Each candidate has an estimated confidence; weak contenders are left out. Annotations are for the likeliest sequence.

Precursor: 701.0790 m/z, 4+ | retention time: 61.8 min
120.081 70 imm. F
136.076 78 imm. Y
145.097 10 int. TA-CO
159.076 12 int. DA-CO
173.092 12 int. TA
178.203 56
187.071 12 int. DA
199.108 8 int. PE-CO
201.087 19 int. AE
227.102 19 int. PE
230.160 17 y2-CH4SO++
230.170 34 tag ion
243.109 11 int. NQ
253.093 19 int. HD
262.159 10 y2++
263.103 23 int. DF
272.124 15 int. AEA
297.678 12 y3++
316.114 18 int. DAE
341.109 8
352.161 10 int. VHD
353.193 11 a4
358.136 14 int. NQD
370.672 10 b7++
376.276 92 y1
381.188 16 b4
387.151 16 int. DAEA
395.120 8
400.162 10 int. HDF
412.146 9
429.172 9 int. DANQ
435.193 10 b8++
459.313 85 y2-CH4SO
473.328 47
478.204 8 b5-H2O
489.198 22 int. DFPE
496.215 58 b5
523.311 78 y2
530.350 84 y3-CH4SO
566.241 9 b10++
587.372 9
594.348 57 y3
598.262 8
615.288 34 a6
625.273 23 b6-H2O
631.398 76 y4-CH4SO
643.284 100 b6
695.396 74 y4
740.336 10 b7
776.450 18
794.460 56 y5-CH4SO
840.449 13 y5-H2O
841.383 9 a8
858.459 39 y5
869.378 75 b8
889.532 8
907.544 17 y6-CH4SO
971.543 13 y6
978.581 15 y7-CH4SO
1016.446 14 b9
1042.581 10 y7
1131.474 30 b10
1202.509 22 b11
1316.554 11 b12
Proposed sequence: GSVHDFPEFDANQDAEALYTAM[Oxidation]K[TMT6plex] [0.99]
Precursor mass error: +0.6 ppm | Explained intensity: 90% | Cleavages seen: 16 of 22 | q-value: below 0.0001 | Observed mass: 2800.287 Da | Stretches of unproven order: G1-H4, Q13-E16

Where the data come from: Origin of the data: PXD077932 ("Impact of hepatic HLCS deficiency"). Sample source (organism): Mus musculus. Digestion was done with trypsin. The fragmentation method was HCD, and the measurements were made on Orbitrap Fusion Lumos.